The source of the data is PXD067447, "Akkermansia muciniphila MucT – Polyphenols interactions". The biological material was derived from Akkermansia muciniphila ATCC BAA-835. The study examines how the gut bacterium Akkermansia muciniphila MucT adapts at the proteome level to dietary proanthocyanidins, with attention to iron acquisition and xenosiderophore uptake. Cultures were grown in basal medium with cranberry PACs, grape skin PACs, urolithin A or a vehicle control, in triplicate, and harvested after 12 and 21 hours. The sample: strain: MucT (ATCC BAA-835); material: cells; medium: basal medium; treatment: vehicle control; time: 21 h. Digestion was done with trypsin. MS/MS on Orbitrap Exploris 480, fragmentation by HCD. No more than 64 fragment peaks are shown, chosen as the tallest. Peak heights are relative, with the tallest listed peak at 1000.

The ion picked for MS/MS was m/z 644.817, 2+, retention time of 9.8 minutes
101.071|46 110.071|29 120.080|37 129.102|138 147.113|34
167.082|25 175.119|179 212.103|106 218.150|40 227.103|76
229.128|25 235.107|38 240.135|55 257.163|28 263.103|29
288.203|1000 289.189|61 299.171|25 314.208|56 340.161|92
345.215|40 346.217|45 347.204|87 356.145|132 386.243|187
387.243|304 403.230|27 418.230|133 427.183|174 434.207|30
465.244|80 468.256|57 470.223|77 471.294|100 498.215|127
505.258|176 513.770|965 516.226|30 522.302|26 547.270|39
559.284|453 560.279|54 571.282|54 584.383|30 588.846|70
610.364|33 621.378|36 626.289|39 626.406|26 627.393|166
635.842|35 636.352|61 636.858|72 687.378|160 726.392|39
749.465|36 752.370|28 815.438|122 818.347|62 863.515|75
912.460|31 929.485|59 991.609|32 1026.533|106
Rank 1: FDPNQKPDTAR
P(correct): 0.99
Elemental formula: C55H85N17O19
Explained intensity: 41%
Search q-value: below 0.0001
Protein match: Glutamate decarboxylase (Amuc_0372, B2UN99)
Observed mass: 1287.619 Da
Explained peaks:
101.071 Q immonium
120.080 F immonium
175.119 y1
229.128 y2-NH3
235.107 a2
263.103 b2
340.161 PNQ internal
347.204 y3
465.244 y8^2
468.256 PNQK internal
505.258 y9-NH3^2
513.770 y9^2
559.284 y5
571.282 y10^2
687.378 y6
815.438 y7
912.460 y8-NH3
929.485 y8
1026.533 y9